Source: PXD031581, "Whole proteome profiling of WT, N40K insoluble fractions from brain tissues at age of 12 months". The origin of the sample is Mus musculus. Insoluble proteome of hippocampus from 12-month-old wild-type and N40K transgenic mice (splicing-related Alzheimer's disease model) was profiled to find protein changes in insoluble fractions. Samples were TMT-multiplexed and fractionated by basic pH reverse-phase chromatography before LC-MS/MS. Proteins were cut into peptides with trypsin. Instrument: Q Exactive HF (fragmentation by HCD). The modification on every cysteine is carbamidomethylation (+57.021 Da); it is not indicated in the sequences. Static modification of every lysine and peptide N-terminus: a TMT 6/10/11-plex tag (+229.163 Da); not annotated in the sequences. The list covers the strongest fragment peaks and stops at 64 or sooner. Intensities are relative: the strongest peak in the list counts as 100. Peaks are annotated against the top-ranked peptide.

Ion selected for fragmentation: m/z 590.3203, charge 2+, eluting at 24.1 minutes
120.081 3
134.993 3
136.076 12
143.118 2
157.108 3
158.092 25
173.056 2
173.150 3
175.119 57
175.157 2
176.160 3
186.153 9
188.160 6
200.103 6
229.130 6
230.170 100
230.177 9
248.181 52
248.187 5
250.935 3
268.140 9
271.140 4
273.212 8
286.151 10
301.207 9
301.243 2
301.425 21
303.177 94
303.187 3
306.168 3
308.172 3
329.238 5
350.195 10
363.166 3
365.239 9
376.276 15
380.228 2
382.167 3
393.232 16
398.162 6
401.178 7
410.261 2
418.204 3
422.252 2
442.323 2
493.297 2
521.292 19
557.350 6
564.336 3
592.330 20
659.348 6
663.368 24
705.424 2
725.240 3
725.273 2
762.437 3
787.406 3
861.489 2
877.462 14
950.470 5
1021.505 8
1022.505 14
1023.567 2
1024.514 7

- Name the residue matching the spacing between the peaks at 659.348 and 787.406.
  A residue mass of 128.059, that of glutamine (Q), matches the observed gap of 128.058.

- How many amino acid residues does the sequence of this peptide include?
  A total of 9 residues.

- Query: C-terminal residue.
  Residue: arginine (R).

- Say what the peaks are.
  175.12 → y1 +R
303.18 → y3 +GA
418.20 → y4 +D
659.35 → y7 +AAV
787.41 → y8 +Q
393.23 → b1 +Y
521.29 → b2 +Q
592.33 → b3 +A
663.37 → b4 +A
762.44 → b5 +V
877.46 → b6 +D
157.11 → y1-H2O
158.09 → y1-NH3
229.13 → y2-NH3
286.15 → y3-NH3
401.18 → y4-NH3
365.24 → a1
493.30 → a2
564.34 → a3
173.06 → internal DG
200.10 → internal QA
271.14 → internal QAA
136.08 → imm Y
230.17 → tag ion

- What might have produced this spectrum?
  YQAAVDGAR, probability 0.99